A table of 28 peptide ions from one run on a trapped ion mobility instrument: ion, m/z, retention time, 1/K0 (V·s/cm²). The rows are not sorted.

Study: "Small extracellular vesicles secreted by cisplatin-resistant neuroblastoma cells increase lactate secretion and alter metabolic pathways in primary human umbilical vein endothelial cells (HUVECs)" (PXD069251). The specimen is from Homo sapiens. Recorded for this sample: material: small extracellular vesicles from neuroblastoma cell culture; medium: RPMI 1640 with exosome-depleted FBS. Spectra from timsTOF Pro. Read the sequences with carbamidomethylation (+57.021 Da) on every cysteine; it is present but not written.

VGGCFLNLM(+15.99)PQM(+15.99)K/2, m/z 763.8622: 32.2 min, 1/K0 1.018
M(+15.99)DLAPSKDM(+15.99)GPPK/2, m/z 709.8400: 11.3 min, 1/K0 0.962
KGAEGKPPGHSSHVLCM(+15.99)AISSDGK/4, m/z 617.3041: 10.8 min, 1/K0 0.908
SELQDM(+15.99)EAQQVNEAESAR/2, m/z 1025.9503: 21.6 min, 1/K0 1.125
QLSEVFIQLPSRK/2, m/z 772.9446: 33.9 min, 1/K0 1.070
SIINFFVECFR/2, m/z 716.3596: 56.3 min, 1/K0 0.983
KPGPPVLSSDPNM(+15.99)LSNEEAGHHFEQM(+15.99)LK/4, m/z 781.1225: 26.2 min, 1/K0 0.981
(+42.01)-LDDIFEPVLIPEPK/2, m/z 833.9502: 57.5 min, 1/K0 1.056
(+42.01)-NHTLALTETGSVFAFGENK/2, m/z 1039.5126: 43.5 min, 1/K0 1.207
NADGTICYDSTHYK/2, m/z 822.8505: 15.8 min, 1/K0 1.055
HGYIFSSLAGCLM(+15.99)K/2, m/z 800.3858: 35.4 min, 1/K0 1.054
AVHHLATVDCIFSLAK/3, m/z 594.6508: 34.5 min, 1/K0 0.873
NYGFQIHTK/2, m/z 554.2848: 17.6 min, 1/K0 0.896
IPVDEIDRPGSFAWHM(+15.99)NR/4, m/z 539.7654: 29.7 min, 1/K0 0.843
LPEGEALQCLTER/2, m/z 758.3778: 32.6 min, 1/K0 0.982
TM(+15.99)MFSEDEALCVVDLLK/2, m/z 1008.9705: 55.8 min, 1/K0 1.179
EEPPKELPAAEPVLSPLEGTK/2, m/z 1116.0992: 35.5 min, 1/K0 1.219
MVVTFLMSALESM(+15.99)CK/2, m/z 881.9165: 54.1 min, 1/K0 1.170
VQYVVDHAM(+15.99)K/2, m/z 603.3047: 11.1 min, 1/K0 0.926
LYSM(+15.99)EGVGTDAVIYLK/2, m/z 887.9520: 37.6 min, 1/K0 1.100
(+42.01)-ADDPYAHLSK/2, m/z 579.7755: 17.4 min, 1/K0 0.922
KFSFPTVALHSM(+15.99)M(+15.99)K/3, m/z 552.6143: 26.7 min, 1/K0 0.866
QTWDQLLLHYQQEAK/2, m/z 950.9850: 39.3 min, 1/K0 1.198
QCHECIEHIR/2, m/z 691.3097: 9.7 min, 1/K0 0.969
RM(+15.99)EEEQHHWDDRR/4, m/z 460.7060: 8.9 min, 1/K0 0.732
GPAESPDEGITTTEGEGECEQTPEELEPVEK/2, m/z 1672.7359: 31.3 min, 1/K0 1.373
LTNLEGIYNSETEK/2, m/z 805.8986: 29.9 min, 1/K0 1.035
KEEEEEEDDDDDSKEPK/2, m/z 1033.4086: 7.9 min, 1/K0 1.099